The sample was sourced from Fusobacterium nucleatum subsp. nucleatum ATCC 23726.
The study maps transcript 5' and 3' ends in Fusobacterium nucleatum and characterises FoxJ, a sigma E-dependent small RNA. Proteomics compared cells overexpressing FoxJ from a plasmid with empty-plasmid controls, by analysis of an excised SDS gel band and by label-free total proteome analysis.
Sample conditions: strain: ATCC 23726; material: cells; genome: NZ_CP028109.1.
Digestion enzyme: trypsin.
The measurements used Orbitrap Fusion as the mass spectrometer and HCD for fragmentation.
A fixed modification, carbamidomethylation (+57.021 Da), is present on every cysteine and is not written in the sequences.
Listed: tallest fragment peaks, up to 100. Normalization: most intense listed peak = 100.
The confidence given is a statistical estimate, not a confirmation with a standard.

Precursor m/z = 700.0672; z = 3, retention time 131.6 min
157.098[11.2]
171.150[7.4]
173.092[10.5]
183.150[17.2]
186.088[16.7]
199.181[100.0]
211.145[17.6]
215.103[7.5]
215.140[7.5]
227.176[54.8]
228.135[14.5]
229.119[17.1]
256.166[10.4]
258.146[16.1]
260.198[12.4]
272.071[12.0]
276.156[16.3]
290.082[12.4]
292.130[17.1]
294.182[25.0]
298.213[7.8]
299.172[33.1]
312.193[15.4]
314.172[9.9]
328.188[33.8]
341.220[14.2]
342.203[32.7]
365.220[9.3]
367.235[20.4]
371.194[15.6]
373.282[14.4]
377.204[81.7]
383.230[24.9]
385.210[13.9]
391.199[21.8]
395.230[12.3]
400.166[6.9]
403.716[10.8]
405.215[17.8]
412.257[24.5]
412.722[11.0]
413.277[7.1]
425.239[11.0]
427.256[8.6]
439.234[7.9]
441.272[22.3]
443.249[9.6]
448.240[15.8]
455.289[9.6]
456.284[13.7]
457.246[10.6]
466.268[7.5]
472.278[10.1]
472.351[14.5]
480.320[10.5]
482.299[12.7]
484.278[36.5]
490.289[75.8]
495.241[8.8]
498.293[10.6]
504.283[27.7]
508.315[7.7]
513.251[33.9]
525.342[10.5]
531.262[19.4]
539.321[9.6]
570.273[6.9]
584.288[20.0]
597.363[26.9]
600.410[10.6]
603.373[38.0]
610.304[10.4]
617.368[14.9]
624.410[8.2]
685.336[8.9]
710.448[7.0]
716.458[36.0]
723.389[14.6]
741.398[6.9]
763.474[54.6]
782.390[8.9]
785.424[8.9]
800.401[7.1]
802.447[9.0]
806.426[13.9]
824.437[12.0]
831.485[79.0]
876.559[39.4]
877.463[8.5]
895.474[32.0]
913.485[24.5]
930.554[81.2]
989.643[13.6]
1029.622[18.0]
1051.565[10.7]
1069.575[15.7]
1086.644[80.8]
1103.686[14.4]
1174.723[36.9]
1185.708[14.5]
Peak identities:
m/z 276.156: y2 +EK
m/z 377.204: y3 +T
m/z 490.289: y4 +I
m/z 603.373: y5 +I
m/z 716.458: y6 +L
m/z 831.485: y7 +D
m/z 930.554: y8 +V
m/z 1029.622: y9 +V
m/z 1086.644: y10 +G
m/z 1185.708: y11 +V
m/z 290.082: b2 +EC
m/z 531.262: b4 +KL
m/z 741.398: b6 +PL
m/z 913.485: b8 +TA
m/z 457.246: b8++
m/z 1069.575: b10 +VG
m/z 258.146: y2-H2O
m/z 472.278: y4-H2O
m/z 272.071: b2-H2O
m/z 400.166: b3-H2O
m/z 513.251: b4-H2O
m/z 610.304: b5-H2O
m/z 723.389: b6-H2O
m/z 824.437: b7-H2O
m/z 412.722: b7-H2O++
m/z 895.474: b8-H2O
m/z 448.240: b8-H2O++
m/z 1051.565: b10-H2O
m/z 228.135: internal AVG
m/z 256.166: internal VGV
m/z 294.182: internal PLT-H2O
m/z 312.193: internal PLT
m/z 314.172: internal VVD
m/z 328.188: internal VDL
m/z 342.203: internal DLI
m/z 371.194: internal GVVD
m/z 383.230: internal PLTA
m/z 427.256: internal VVDL
m/z 441.272: internal VDLI
m/z 455.289: internal DLII
m/z 482.299: internal PLTAV
m/z 539.321: internal PLTAVG
Candidate sequences:
- ECKLPLTAVGVVDLIITEK (secure, 99%)
Modifications: only the fixed ones; Molecular formula: C94H164N22O29S; Monoisotopic mass: 2097.1755 Da; Error: +2.0 ppm; Matched intensity: 51%; Protein: 3-oxoacid CoA-transferase, B subunit (dxnH2, D5RCS1); Order not fixed by the main ion series: E1-C2, K3-L4, P5-L6, T7-A8, E18-K19
Apparently also in the isolation window: LIANLIYQVILK/2 at m/z 700.95, with b2 227.176, y2 260.198, b3 298.213, y3 373.282, b4 412.257, y4 472.351, b5 525.342, y5 600.410, y6 763.474, y7 876.559, y8 989.643, y9 1103.686, y10 1174.723